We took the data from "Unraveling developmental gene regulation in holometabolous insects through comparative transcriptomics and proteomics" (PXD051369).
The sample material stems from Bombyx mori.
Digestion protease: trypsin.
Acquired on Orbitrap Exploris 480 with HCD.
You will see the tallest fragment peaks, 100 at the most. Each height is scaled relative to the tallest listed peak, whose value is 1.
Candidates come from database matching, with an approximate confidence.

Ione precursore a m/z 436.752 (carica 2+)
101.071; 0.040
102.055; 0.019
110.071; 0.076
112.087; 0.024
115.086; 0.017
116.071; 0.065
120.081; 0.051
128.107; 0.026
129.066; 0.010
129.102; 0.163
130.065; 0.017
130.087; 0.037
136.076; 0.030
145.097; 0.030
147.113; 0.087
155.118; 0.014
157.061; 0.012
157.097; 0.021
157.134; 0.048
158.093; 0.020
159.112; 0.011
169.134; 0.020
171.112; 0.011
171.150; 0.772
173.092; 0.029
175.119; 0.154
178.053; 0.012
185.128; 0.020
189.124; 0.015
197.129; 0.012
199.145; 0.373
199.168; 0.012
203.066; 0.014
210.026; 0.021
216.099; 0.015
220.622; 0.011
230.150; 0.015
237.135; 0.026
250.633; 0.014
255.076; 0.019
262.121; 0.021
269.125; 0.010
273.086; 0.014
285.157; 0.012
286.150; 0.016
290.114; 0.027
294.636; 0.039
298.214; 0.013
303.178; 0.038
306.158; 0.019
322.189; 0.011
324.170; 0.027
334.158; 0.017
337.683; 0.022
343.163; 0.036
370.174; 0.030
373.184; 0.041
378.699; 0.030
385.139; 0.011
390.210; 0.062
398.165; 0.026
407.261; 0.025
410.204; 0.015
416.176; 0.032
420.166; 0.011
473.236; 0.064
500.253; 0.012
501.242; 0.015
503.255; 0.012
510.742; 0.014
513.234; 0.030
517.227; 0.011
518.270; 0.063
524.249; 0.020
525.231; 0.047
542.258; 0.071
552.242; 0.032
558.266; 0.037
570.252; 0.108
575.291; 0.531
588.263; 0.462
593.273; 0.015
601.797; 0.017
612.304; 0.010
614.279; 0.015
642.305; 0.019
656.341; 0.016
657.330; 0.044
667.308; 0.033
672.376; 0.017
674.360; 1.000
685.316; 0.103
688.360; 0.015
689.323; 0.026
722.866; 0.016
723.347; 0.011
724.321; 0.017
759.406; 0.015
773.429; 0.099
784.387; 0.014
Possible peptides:
1. VVVGQSQR (confidence 0.99)
Modified residues: none
Formula: C36H65N13O12
Calculated mass: 871.4876 Da
Intensity explained: 60%
Bond coverage: 7 of 7
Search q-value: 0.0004
Stretches of unproven order: none
Peak annotations: 674.360 = y6, 171.150 = a2, 575.291 = y5, 199.145 = b2, 129.102 = int. VG-CO, 175.119 = y1, 773.429 = y7, 518.270 = y4, 390.210 = y3, 657.330 = y6-NH3, 373.184 = y3-NH3, 101.071 = Q immonium, 303.178 = y2, 558.266 = y5-NH3, 112.087 = R-NH3 immonium, 337.683 = y6++, 157.097 = int. VG, 158.093 = y1-NH3, 286.150 = y2-NH3, 216.099 = int. QS, 501.242 = y4-NH3, 250.633 = y4-H2O++, 298.214 = b3, 285.157 = int. VGQ